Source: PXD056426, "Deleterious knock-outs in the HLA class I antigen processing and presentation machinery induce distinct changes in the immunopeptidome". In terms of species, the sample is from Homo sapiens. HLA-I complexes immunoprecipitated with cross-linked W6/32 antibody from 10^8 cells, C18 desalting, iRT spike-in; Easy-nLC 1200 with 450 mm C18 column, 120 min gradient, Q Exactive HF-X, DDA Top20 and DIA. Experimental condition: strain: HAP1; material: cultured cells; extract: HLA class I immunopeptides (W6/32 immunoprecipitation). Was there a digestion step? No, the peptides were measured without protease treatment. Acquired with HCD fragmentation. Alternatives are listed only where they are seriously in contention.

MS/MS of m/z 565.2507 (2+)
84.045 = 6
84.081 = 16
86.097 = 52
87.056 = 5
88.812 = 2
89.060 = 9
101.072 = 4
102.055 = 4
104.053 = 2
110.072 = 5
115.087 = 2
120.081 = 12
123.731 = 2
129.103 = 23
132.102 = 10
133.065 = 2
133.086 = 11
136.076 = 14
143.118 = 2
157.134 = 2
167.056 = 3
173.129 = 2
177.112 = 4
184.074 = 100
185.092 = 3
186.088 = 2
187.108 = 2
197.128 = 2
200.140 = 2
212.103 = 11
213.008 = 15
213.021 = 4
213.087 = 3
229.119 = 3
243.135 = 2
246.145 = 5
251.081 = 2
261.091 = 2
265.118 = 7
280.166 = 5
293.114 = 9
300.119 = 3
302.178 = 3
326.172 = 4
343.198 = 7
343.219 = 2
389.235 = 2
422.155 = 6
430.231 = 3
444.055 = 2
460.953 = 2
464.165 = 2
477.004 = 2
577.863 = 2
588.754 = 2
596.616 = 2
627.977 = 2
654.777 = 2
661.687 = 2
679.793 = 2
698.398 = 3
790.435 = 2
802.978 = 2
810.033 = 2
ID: YEEMFSPNI, 99%
Modified residues: none
Elemental formula: C51H72N10O17S
Precursor mass error: +6.3 ppm
Intensity explained: 34%
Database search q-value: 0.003
Protein's organism: Homo sapiens
What each peak is: 84.045 E-H2O immonium; 86.097 L/I immonium; 87.056 N immonium; 102.055 E immonium; 104.053 M immonium; 120.081 F immonium; 132.102 y1; 136.076 Y immonium; 229.119 y2-NH3; 246.145 y2; 265.118 a2; 293.114 b2; 326.172 y3-NH3; 343.198 y3; 422.155 b3; 430.231 y4